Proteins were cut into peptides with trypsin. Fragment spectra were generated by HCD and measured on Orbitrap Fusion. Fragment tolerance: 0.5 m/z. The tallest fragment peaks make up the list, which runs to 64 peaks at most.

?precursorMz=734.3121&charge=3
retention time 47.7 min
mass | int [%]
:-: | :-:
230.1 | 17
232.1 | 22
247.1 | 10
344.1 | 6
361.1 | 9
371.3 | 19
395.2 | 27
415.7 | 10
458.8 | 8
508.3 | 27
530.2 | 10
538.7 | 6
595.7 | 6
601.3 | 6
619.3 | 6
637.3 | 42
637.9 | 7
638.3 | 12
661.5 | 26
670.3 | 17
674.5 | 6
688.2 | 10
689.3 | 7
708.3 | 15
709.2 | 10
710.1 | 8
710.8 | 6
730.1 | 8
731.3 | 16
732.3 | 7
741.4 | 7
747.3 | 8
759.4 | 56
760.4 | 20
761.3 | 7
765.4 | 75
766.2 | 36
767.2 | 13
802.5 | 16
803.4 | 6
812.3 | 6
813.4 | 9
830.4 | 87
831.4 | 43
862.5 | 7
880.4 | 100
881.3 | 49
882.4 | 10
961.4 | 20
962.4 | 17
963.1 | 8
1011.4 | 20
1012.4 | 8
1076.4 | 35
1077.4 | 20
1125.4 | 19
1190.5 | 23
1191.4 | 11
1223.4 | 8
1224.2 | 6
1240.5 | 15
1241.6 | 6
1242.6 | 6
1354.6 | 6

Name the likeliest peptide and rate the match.
- EREDASAAMDNMDGAELYGR	0.99

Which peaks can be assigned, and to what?
  232.1 y2+
  395.2 y3+
  415.7 b8++
  508.3 y4+
  530.2 b4+
  538.7 b10++
  595.7 b11++
  601.3 b5+
  619.3 y5-H2O+
  637.3 y5+
  661.5 b12++
  670.3 b6-H2O+
  688.2 b6+
  708.3 y6+
  731.3 a7+
  741.4 b7-H2O+
  747.3 b14++ or y7-H2O+
  759.4 b7+
  760.4 b7+ M+1
  765.4 y7+
  766.2 y7+ M+1
  812.3 b8-H2O+
  813.4 b8-NH3+
  830.4 b8+
  831.4 b8+ M+1
  862.5 y8-H2O+
  880.4 y8+
  881.3 y8+ M+1
  961.4 b9+
  1011.4 y9+
  1012.4 y9+ M+1
  1076.4 b10+
  1077.4 b10+ M+1
  1125.4 y10+
  1190.5 b11+
  1191.4 b11+ M+1
  1223.4 y11-NH3+
  1240.5 y11+
  1241.6 y11+ M+1
  1354.6 y12-NH3+

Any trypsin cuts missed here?
The enzyme failed to cut after R2, giving a count of 1.